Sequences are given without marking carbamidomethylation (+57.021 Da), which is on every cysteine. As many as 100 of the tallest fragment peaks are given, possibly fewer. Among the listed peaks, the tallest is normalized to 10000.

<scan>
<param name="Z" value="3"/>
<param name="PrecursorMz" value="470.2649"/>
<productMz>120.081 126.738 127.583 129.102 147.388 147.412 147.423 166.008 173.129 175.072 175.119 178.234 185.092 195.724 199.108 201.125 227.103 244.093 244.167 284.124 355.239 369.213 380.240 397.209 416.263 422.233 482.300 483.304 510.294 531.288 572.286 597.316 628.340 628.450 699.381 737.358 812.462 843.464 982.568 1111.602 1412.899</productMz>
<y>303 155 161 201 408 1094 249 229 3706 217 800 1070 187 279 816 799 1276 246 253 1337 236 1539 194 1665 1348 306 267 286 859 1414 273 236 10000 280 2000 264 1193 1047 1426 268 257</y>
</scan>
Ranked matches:
1. TVPEGLLAPDQIR	very high, 99%
Modified residues: none; Chemical formula: C62H105N17O20; Calculated monoisotopic mass: 1407.7722 Da; Precursor error: +0.5 ppm; Matched intensity: 75%; Bonds covered: 9 of 12; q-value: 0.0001; Precursor neutral mass: 1407.773 Da; Residues whose order the peaks leave open: T1-V2, G5-L6, Q11-I12
Peak assignments:
y1+	175.119
y3+	416.263
y4+	531.288
y5+	628.340
y6+	699.381
y7+	812.462
y9+	982.568
y10+	1111.602
b2+	201.125
b6+	597.316
a2+	173.129
PE-CO internal	199.108
PE internal	227.103
DQ internal	244.093
PEG internal	284.124
PEGL internal	397.209
PEGLL internal	510.294

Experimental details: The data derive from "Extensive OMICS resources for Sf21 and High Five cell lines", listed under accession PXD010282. The study covers Spodoptera frugiperda and Trichoplusia ni. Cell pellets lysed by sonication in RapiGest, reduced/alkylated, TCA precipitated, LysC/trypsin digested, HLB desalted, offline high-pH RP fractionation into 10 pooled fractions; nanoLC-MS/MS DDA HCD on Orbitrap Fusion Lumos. Sample conditions: strain: High Five; material: cells; extract: tryptic peptides, high pH reversed-phase prefractionated; method: MaxQuant Andromeda peak list, HCD FTMS. The enzyme used for digestion was trypsin. The peak lists were processed by MaxQuant, which moves fragments of known charge to their 1+ m/z.